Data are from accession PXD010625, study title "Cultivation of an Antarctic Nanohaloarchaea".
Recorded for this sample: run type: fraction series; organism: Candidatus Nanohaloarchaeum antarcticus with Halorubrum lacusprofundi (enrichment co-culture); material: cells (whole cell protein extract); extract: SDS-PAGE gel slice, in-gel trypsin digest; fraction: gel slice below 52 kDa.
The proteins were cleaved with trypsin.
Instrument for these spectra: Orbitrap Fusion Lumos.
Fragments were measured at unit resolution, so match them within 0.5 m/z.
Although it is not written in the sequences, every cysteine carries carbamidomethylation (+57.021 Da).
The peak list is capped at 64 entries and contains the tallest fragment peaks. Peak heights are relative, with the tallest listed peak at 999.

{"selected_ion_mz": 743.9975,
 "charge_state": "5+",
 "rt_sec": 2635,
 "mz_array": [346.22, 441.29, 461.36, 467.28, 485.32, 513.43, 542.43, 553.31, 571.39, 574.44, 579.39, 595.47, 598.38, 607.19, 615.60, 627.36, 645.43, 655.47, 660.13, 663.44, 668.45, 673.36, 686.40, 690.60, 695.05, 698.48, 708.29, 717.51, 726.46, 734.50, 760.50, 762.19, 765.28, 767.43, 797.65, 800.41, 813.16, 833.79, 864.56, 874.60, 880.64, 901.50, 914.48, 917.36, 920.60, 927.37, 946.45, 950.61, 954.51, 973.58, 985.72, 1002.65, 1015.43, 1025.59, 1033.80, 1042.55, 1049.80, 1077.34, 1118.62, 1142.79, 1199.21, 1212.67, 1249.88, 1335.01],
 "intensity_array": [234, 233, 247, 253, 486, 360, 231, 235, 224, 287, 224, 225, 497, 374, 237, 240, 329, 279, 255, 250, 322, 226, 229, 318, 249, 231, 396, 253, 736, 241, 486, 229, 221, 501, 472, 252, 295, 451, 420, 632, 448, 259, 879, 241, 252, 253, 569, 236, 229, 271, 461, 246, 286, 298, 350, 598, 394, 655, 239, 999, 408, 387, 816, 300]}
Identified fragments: 668.45 = y5, 767.43 = y6, 914.48 = y7, 1042.55 = y8, 571.39 = y9++, 1212.67 = y10, 663.44 = y11++, 813.16 = y14++, 1033.80 = y18++, 1077.34 = y19++, 1142.79 = y20++, 762.19 = y20+++, 1199.21 = y21++, 1249.88 = y22++, 833.79 = y22+++, 1335.01 = y24++, 946.45 = y26+++, 485.32 = b5, 598.38 = b6, 880.64 = b9, 467.28 = b5-H2O, 734.50 = b8-H2O, 874.60 = b18-H2O++
First choice: TAAQILPGQPAAVTLMSDAVRDSPLAVQFVEQHVR
Estimated probability: 99%
Modified residues: none; Calculated mass: 3714.9516 Da; Share of listed intensity explained: 47%; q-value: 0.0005; Stretches of unproven order: T1-I5, P7-Q9, P10-A11, A12-V13, D18-R21, D22-P24, E31-R35